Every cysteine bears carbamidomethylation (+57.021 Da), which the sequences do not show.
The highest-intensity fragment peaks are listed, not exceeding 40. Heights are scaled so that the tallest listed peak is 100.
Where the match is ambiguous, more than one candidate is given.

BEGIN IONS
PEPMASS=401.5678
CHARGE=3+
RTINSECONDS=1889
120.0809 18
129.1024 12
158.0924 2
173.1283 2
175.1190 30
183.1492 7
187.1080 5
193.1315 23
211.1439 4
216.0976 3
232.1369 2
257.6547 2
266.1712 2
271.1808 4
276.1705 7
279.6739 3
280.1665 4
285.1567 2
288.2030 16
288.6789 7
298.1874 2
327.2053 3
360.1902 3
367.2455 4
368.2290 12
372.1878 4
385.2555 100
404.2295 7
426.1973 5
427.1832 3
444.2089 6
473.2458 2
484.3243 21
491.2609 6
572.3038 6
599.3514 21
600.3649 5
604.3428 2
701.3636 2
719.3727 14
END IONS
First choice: FKQSLDVPLR
Assignment confidence: 0.99
Modified residues: none
Chemical formula: C55H91N15O15
Monoisotopic mass: 1201.6819 Da
Precursor mass error: -0.3 ppm
Observed mass: 1201.682 Da
Peak identities: {"175.1190": "y1", "288.2030": "y2", "385.2555": "y3", "193.1315": "y3²⁺", "484.3243": "y4", "599.3514": "y5", "276.1705": "b2", "404.2295": "b3", "491.2609": "b4", "604.3428": "b5", "719.3727": "b6", "360.1902": "b6²⁺", "158.0924": "y1-NH3", "367.2455": "y3-H2O", "368.2290": "y3-NH3", "473.2458": "b4-H2O", "701.3636": "b6-H2O", "183.1492": "internal PL-CO", "211.1439": "internal PL", "216.0976": "internal QS", "444.2089": "internal QSLD", "120.0809": "imm. F"}

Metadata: The sample: run type: standard. Which fragmentation method? HCD. The peptides are synthetic standards.